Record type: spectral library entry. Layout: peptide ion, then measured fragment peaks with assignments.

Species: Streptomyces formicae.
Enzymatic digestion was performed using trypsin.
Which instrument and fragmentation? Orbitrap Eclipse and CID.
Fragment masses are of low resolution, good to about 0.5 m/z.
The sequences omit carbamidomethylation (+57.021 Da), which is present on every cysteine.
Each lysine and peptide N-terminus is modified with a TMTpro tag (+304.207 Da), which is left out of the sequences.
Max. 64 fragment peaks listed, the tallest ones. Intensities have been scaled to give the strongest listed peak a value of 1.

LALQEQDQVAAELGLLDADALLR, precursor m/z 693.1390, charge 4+
288.22|0.14 (y2)
301.13|0.16
357.19|0.18
415.27|0.15
430.37|0.13
451.27|0.26
472.21|0.10 (y4)
489.29|0.17 (b2)
512.22|0.09
545.38|0.15
546.32|0.22
562.64|0.16
570.25|0.12
571.38|0.37
572.33|0.63
580.26|0.15
587.34|0.26 (y5)
591.08|0.26
599.23|0.10
602.39|0.28 (b3)
615.79|0.12
623.30|0.16
628.60|0.11
629.16|0.22
632.77|0.10
633.24|0.13
647.14|0.10
648.39|0.11
649.31|0.13
649.86|0.11 (y12++)
657.37|0.18
658.22|0.43 (y6)
658.70|0.30
659.34|0.14
663.20|0.12
665.34|0.60 (b9++)
665.87|0.17
666.36|0.25
666.73|0.18
667.21|0.12
673.26|0.16
675.37|1.00
676.29|0.24
684.31|0.12
700.87|0.10
730.50|0.16 (b4)
736.38|0.13 (b11++)
773.46|0.60 (y7)
774.35|0.29 (y7 isotope)
774.89|0.16
800.89|0.17 (b12++)
801.52|0.11
857.41|0.12 (b13++)
864.50|0.10
885.90|0.37 (b14++)
886.44|0.57 (y8)
886.96|0.20
887.50|0.17
924.40|0.15
942.46|0.15 (b15++)
942.97|0.20
955.97|0.09 (y18++)
973.92|0.09
1021.02|0.12
Certainty: 99%

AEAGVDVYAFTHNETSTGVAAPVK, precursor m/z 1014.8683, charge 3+
451.24|0.12 (y1)
647.44|1.00 (y3)
648.41|0.34 (y3 isotope)
718.49|0.45 (y4)
719.46|0.14 (y4 isotope)
789.53|0.47 (y5)
790.49|0.17 (y5 isotope)
807.90|0.08 (y13++)
840.86|0.14 (b13++ or y22-H2O+++)
847.39|0.18 (b6)
848.40|0.07 (b6 isotope)
888.57|0.07 (y6)
904.91|0.14
905.38|0.20 (b14++)
905.84|0.09
945.57|0.23 (y7)
946.61|0.37 (b7)
947.48|0.13 (b7 isotope)
955.36|0.09
955.92|0.12 (b15++)
990.42|0.07
999.49|0.12
1003.17|0.09
1031.95|0.10
1040.95|0.11
1046.61|0.07 (y8)
1049.92|0.08 (b17++)
1069.38|0.15
1077.96|0.06
1078.45|0.22 (b18++)
1078.97|0.09
1109.57|0.11 (b8)
1114.03|0.16
1119.46|0.08
1127.47|0.24
1128.02|0.79 (b19++)
1128.54|0.24
1133.64|0.10 (y9)
1134.66|0.08 (y9 isotope)
1155.13|0.06
1162.97|0.19
1163.48|0.76 (b20++)
1164.03|0.29
1180.61|0.13 (b9)
1181.54|0.10 (b9 isotope)
1190.04|0.07
1198.56|0.34
1199.03|0.89 (b21++)
1199.54|0.53
1234.70|0.14 (y10)
1235.72|0.08 (y10 isotope)
1297.02|0.13 (b23++)
1297.54|0.12
1327.66|0.09 (b10)
1328.63|0.09
1429.68|0.07
1441.61|0.07
1442.20|0.27
1442.71|0.08
1443.16|0.15
1443.69|0.15
1445.27|0.12
1477.74|0.09 (y12)
1478.79|0.08 (y12 isotope)
Certainty: 99%

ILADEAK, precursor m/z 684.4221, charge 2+
230.15|0.04
305.18|0.13
390.34|0.24 (a1)
418.27|0.77 (b1)
419.20|0.07
423.19|0.04
429.05|0.04
451.27|0.23 (y1)
518.28|0.05
519.33|0.07
522.37|0.29 (y2)
523.24|0.07 (y2 isotope)
531.39|0.37 (b2)
532.43|0.04 (b2 isotope)
567.23|0.06
602.46|0.32 (b3)
603.46|0.04 (b3 isotope)
620.78|0.27
633.37|0.07 (y3-H2O)
643.33|0.05
649.35|0.18
651.38|0.65 (y3)
652.37|0.08 (y3 isotope)
658.12|0.05
663.06|0.05
666.39|0.21
670.28|0.12
672.98|0.04
675.40|0.33 (precursor-H2O++)
676.18|0.05
691.38|0.07
717.43|0.74 (b4)
718.36|0.08 (b4 isotope)
766.41|0.36 (y4)
837.45|0.47 (y5)
838.27|0.06 (y5 isotope)
845.42|0.04
846.47|0.37 (b5)
864.95|0.08
865.47|0.04
917.51|0.22 (b6)
935.55|0.04
945.99|0.06
946.51|0.07
946.99|0.06
947.48|0.08
948.29|0.17
948.93|0.09
949.41|0.06
950.54|1.00 (y6)
951.55|0.16 (y6 isotope)
1063.60|0.13
1135.65|0.08
1136.67|0.11
1138.70|0.14
1190.69|0.04
1206.74|0.46
1207.70|0.93
1208.65|0.39
1209.67|0.57
1210.64|0.49
1211.64|0.33
1212.70|0.26
1213.67|0.37
Certainty: 99%